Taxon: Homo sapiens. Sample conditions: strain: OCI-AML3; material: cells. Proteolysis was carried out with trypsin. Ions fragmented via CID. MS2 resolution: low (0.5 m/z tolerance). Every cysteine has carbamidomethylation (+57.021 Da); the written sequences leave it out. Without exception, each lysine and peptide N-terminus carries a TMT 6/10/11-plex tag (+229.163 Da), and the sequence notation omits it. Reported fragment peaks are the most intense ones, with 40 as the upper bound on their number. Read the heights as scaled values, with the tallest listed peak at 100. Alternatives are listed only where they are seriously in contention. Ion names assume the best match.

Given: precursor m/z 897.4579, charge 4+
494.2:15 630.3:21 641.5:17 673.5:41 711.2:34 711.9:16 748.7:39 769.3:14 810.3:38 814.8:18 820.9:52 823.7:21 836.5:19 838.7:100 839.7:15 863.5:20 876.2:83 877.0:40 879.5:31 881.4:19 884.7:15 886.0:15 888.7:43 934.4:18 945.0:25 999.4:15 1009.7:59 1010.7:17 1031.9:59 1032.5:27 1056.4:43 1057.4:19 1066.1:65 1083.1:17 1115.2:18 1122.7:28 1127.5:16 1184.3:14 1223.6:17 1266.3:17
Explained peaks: 494.2 (y(4)); 641.5 (y(5)); 769.3 (y(6)); 999.4 (y(8)); 1056.4 (y(9)); 1127.5 (y(10)); 888.7 (b(11)(2+)); 945.0 (b(12)(2+)); 1009.7 (b(13)(2+)); 1066.1 (b(14)(2+)); 1122.7 (b(15)(2+)); 1266.3 (b(18)(2+)); 881.4 (y(7)-NH3); 1057.4 (y(9) iso1)
Peptide call: KQVEVDAQQCMLEILDTAGTEQFTAM(ox)R (90%)
Modifications: oxidation on M26
Elemental formula: C146[13C]8H254N38[15N]2O51S3
Theoretical neutral mass: 3585.7883 Da
Precursor error: +4.0 ppm
Share of listed intensity explained: 33%
Cleavages seen: 11 of 26
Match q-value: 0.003
Taxon: Homo sapiens
Observed mass: 3585.802 Da